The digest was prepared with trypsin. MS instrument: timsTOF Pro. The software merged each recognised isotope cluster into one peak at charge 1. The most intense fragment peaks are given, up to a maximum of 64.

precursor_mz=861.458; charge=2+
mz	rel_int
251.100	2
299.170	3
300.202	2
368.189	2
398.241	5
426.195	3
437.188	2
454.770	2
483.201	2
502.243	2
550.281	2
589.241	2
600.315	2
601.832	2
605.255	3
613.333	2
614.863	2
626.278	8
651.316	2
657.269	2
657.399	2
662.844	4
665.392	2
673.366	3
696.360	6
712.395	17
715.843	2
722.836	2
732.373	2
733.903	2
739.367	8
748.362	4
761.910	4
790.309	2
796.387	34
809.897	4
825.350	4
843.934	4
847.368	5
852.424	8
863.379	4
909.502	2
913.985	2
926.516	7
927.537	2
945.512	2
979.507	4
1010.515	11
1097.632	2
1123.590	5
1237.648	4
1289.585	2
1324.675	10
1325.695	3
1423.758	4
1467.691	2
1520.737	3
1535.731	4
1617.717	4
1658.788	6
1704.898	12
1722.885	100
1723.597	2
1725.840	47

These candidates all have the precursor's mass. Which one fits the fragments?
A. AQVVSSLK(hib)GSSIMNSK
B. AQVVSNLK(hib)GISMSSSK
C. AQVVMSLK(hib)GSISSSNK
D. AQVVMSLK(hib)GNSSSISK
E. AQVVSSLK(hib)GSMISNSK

B: AQVVSNLK(hib)GISMSSSK. Compare the matched b and y ions: 7 for A, 14 for B, 6 for C, 6 for D and 7 for E.

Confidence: 90%
Peak assignments: 796.387: y8+ | 712.395: b7+ | 1010.515: y9+ | 1324.675: y12+ | 626.278: y6+ | 739.367: y7+ | 926.516: b8+ | 1123.590: y10+ | 398.241: b4+ | 662.844: y12++ | 1237.648: y11+ | 1423.758: y13+ | 761.910: y14++ | 299.170: b3+ | 909.502: b8-NH3+ | 454.770: b8-H2O++